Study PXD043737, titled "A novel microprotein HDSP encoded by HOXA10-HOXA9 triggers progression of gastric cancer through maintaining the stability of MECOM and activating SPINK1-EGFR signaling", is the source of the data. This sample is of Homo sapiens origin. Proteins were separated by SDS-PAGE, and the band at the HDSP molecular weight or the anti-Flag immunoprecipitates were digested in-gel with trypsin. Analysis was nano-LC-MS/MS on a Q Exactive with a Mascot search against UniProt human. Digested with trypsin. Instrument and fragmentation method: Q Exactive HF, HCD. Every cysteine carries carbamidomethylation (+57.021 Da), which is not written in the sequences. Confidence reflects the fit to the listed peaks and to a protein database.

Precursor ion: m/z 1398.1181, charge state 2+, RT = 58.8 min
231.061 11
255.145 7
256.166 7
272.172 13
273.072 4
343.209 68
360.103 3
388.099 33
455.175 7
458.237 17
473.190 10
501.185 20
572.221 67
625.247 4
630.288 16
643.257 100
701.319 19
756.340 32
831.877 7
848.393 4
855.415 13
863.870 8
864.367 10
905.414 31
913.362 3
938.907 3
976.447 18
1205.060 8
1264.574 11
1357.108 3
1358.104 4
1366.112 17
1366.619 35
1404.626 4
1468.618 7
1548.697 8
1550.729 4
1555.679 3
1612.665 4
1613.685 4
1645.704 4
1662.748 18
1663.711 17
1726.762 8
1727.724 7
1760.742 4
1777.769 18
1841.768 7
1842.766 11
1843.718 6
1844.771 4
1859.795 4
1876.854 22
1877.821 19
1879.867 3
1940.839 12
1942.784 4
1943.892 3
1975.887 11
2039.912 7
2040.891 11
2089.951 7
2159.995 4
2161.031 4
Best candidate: (+42.01)-DDDIAALVVDNGSGM(+15.99)CKAGFAGDDAPR
Match confidence: 99%
Modified residues: acetylation on the N-terminus and oxidation on M15
Calculated mass: 2794.2174 Da
Marked peaks:
231.061 11 int DD
255.145 7 y2-NH3
256.166 7 int IAA
272.172 13 y2
273.072 4 b2
343.209 68 y3
360.103 3 a3
388.099 33 b3
455.175 7 ?
458.237 17 y4
473.190 10 a4
501.185 20 b4
572.221 67 b5
625.247 4 b6-H2O
630.288 16 y6
643.257 100 b6
701.319 19 y7
756.340 32 b7
831.877 7 ?
848.393 4 y8
855.415 13 b8
863.870 8 y17++
864.367 10 y17++ M+1
905.414 31 y9
913.362 3 ?
938.907 3 ?
976.447 18 y10
1205.060 8 ?
1264.574 11 y12
1357.108 3 ?
1358.104 4 ?
1366.112 17 precursor-CH4SO++
1366.619 35 b14-H2O
1404.626 4 y14-CH4SO
1468.618 7 y14
1548.697 8 y16-CH4SO
1550.729 4 ?
1555.679 3 y15
1612.665 4 y16
1613.685 4 ?
1645.704 4 ?
1662.748 18 ?
1663.711 17 ?
1726.762 8 ?
1727.724 7 ?
1760.742 4 ?
1777.769 18 y18-CH4SO
1841.768 7 y18
1842.766 11 y18 M+1
1843.718 6 ?
1844.771 4 ?
1859.795 4 ?
1876.854 22 ?
1877.821 19 ?
1879.867 3 ?
1940.839 12 y19
1942.784 4 ?
1943.892 3 ?
1975.887 11 y20-CH4SO
2039.912 7 y20
2040.891 11 ?
2089.951 7 ?
2159.995 4 ?
2161.031 4 ?